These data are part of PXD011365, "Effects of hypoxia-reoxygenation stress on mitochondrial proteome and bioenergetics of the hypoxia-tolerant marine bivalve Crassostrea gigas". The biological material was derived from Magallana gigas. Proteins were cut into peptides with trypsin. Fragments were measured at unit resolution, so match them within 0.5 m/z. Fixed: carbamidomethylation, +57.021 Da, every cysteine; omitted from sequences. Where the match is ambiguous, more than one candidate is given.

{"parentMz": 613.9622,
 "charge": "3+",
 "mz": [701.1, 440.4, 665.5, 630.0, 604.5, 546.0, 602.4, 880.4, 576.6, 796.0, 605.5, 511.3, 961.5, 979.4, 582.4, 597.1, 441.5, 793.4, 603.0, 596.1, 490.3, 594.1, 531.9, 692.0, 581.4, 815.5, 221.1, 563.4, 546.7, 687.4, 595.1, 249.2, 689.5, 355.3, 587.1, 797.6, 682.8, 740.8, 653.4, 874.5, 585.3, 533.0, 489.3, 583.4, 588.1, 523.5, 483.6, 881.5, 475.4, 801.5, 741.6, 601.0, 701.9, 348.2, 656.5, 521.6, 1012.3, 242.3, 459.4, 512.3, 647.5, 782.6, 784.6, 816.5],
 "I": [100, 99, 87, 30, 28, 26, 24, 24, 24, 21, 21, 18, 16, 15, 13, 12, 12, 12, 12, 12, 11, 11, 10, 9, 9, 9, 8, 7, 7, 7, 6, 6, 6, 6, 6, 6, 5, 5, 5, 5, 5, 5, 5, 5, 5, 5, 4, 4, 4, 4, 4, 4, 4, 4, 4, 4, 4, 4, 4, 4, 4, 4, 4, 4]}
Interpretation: [+42.0106]-STEEQKESPEAAAPAPR
Probability correct: 99%
Mods: acetylation on the N-terminus; Molecular formula: C76H122N22O31; Calculated mass: 1838.8646 Da; Intensity explained: 48%; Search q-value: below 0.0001; Protein: Synaptic vesicle membrane protein VAT-1-like protein (CGI_10017469, K1Q9Q6); Location: 2-18; Species: Magallana gigas; Stretches of unproven order: S1-E4, Q5-E7, P14-R17
Peak annotations:
440.4: y4
441.5: y4 13C
489.3: b4
511.3: y5
512.3: y5 13C
582.4: y6
583.4: y6 13C
630.0: b11++
653.4: y7
665.5: b12++
692.0: b13-H2O++
701.1: b13++
782.6: y8
874.5: b7
961.5: b8